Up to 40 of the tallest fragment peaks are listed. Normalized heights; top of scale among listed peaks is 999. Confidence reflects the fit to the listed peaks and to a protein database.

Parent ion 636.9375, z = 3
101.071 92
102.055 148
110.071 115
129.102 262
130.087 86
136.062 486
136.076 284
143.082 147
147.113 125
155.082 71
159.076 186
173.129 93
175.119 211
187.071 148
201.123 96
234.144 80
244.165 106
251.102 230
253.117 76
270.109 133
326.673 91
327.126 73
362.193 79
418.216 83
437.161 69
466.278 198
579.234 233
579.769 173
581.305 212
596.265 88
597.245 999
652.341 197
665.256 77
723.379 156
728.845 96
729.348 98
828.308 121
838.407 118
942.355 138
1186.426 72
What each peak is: 102.055 -> immonium E; 136.076 -> immonium Y; 175.119 -> y1; 251.102 -> a2; 326.673 -> y5^2; 362.193 -> y6^2; 466.278 -> y3; 581.305 -> y4; 652.341 -> y5; 665.256 -> b5; 723.379 -> y6; 828.308 -> b6; 838.407 -> y7; 942.355 -> b7; 1186.426 -> b9
Match: DYDRDYNEDAADYKR
Chance of being right: 0.99
Modifications: none | Calculated mass: 1907.7922 Da | Mass error: -0.8 ppm | Intensity explained: 36% | Protein: QKR58E-1 (qkr58E-1, O44435) | Residues: 4-18 | Species: Drosophila melanogaster | Measured neutral mass: 1907.791 Da | Stretches of unproven order: D1-D5, Y13-K14

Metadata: Biological source: Drosophila melanogaster. Cleaved with trypsin. The mass spectrometer used was Q Exactive, with HCD as the fragmentation method.